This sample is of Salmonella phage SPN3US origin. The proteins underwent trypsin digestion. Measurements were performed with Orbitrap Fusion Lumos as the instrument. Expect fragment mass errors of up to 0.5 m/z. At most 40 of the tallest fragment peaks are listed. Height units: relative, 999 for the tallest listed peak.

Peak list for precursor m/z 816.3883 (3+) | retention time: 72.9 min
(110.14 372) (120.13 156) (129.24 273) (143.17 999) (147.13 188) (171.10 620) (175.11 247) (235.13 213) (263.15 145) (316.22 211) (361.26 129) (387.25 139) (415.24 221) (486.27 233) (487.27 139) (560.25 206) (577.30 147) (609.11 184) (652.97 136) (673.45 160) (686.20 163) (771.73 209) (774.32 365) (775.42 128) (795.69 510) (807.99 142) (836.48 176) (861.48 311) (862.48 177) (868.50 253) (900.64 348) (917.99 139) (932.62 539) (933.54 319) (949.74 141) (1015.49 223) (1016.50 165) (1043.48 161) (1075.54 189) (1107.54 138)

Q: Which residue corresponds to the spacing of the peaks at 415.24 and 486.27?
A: It works out to 71.03, which fits alanine (A) (residue mass 71.04).

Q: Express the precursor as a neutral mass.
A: Using (m/z − 1.00728) × 3, the mass is 2446.143 Da.

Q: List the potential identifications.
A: AVEDAVKEM[+15.9949]LEHM[+15.9949]ASTLAQGER (near certain)

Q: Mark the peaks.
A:
110.14  imm H
143.17  a(2)
171.10  b(2)
175.11  y(1)
361.26  y(3)
387.25  a(4)
415.24  b(4)
486.27  b(5)
560.25  y(5)
609.11  y(11)^2
673.45  y(6) or y(12)^2
774.32  y(7)
775.42  y(7) M+1
861.48  y(8)
862.48  y(8) M+1
932.62  y(9)
933.54  y(9) M+1